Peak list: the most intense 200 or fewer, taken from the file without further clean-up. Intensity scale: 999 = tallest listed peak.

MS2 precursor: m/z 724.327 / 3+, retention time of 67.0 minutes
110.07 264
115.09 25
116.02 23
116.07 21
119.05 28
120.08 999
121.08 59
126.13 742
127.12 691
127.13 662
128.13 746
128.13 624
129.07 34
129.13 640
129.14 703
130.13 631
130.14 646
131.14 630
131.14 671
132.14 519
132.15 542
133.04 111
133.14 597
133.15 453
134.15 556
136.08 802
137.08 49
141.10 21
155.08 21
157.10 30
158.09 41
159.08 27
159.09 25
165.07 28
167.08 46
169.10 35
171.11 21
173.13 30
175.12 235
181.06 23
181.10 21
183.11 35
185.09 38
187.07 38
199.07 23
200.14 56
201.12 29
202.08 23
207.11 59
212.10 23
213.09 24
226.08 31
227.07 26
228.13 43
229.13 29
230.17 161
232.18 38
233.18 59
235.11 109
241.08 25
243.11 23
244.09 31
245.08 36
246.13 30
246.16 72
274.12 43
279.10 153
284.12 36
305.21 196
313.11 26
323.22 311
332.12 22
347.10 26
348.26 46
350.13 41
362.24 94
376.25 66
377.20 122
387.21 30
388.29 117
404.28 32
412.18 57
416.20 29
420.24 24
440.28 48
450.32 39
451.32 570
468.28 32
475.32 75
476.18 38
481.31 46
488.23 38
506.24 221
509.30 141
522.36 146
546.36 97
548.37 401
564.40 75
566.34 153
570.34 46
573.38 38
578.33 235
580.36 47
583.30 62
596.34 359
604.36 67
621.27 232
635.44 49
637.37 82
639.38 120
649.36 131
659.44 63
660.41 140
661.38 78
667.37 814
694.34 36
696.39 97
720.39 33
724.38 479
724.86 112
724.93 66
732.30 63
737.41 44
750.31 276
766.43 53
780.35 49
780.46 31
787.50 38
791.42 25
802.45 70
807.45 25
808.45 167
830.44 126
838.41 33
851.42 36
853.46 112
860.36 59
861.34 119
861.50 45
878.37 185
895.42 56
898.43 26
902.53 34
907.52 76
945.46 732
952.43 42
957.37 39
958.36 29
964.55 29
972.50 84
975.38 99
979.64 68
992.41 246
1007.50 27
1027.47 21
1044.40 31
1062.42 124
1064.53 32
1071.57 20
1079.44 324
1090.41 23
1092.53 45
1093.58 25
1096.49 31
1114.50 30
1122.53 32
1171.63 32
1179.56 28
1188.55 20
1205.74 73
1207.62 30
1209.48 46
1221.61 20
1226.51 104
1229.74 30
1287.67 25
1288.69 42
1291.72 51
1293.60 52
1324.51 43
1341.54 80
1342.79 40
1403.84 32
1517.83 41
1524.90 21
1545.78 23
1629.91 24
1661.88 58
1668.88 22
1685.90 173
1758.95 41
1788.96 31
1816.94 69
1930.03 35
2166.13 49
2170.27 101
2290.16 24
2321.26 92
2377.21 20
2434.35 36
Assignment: [TMTpro]-GFSAYDFSNQEDEMAR - very high, 99%
Modifications: a TMTpro tag on the N-terminus
Molecular formula: C87[13C]7H136N22[15N]2O33S
Share of listed intensity explained: 69%
Bond coverage: 15 of 15
Protein match: Cathepsin O (Ctso, A0A8I6APT4)
Protein's organism: Rattus norvegicus
Order not fixed by the main ion series: none
Peak identities:
ion	m/z
imm. F	120.08
b4	667.37
imm. Y	136.08
reporter	128.13
reporter	126.13
b6	945.46
reporter	129.14
reporter	127.12
reporter	131.14
reporter	127.13
reporter	130.14
reporter	129.13
reporter	130.13
reporter	131.14
reporter	128.13
reporter	133.14
reporter	134.15
reporter	132.15
reporter	132.14
reporter	133.15
b3	596.34
y9	1079.44
y6	750.31
y8	992.41
b3-18	578.33
y1	175.12
y5	621.27
y4	506.24
cleaved tag	305.21
y7	878.37
internal YD	279.10
b2	509.30
b4-18	649.36
b5	830.44
y9-17	1062.42
y3	377.20
a4	639.38
y7-17	861.34
internal FS	235.11
y10	1226.51
y8-17	975.38
b1	362.24
y11	1341.54
y2	246.16
y6-18	732.30
y7-18	860.36
imm. F 13C	121.08
internal FS-28	207.11
b9	1293.60
imm. Y 13C	137.08
y10-17	1209.48
a2	481.31
b7	1092.53
y11-17	1324.51
internal AYD	350.13
y1-17	158.09
y4-18	488.23
internal ED	245.08
a7	1064.53
y2-17	229.13
b8	1179.56
internal SA	159.08
internal ED-18	227.07
internal NQ	243.11
internal SN	202.08

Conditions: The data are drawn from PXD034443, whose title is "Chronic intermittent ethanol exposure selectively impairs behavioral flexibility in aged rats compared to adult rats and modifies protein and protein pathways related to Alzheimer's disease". Organism(s): Rattus norvegicus. Recorded for this sample: material: hippocampus; time: young adult (8 weeks old at start); tmt mix: ethanol gavage and water gavage rats; fraction: 17. Enzyme used for proteolysis: trypsin. The peptides were measured on Q Exactive HF.